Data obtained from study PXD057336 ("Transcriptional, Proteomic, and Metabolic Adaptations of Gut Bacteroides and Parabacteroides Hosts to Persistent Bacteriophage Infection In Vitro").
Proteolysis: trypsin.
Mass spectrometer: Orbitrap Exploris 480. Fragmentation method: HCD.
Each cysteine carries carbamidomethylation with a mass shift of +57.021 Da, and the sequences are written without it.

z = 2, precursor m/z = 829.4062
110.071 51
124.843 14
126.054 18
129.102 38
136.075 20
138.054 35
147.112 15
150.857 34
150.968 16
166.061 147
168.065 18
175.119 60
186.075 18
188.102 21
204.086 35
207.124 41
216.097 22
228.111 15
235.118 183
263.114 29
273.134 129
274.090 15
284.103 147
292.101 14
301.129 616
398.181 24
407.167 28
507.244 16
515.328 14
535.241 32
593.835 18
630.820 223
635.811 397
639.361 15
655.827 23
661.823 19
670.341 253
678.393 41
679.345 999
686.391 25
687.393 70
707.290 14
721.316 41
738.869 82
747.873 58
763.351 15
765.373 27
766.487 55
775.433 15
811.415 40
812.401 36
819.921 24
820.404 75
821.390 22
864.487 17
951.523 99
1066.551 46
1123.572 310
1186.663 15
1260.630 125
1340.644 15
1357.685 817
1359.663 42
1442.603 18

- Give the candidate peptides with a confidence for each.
  YHPHGDSSVYGALVR
Est. probability: 99%

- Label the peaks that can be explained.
  110.071 H immonium
136.075 Y immonium
175.119 y1
207.124 internal-HP-CO
235.118 internal-HP
273.134 a2
301.129 b2
398.181 b3
407.167 internal-PHGD
507.244 a4
515.328 y5
535.241 b4
630.820 y12^2
670.341 y13-H2O^2
678.393 y6
679.345 y13^2
707.290 b6
738.869 y14-H2O^2
747.873 y14^2
820.404 parent-H2O^2
864.487 y8
951.523 y9
1066.551 y10
1123.572 y11
1260.630 y12
1357.685 y13

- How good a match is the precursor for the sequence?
  The calculated value is m/z 829.4077, and the resulting error is -1.8 ppm.

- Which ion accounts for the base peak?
  Peak at m/z 679.345, assigned y13^2: the last 13 residues (PHGDSSVYGALVR), charge 2+.